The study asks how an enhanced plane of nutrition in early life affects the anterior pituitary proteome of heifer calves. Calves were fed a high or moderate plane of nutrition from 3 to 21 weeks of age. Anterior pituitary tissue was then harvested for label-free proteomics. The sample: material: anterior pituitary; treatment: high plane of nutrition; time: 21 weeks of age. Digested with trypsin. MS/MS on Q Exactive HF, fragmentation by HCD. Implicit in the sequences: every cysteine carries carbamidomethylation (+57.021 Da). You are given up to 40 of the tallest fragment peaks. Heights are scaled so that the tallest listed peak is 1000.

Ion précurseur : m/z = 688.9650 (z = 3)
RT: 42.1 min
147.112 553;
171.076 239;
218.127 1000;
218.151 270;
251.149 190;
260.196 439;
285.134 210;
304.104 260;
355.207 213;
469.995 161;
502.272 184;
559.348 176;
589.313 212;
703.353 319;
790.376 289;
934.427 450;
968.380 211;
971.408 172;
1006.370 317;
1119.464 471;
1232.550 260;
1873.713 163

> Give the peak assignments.
y1+ +K (147.112); y2+ +A (218.151); y3+ +H (355.207); y4+ +F (502.272); y5+ +S (589.313); y6+ +N (703.353); y7+ +S (790.376); y9+ +GS (934.427); b8+ (968.380)

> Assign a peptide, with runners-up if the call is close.
NGFFHYDSYGSSNSFHAK
Confidence: 99%

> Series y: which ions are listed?
y1, y2, y3, y4, y5, y6, y7 and y9.

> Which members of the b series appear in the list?
b8.

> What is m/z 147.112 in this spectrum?
m/z 147.112 corresponds to y1+, i.e. the last residue (K), charge 1+.

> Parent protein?
Sentrin-specific protease 8 (SENP8, A0AAA9THB8), residues 130 to 147 (not unique: other genes encoding it, 1).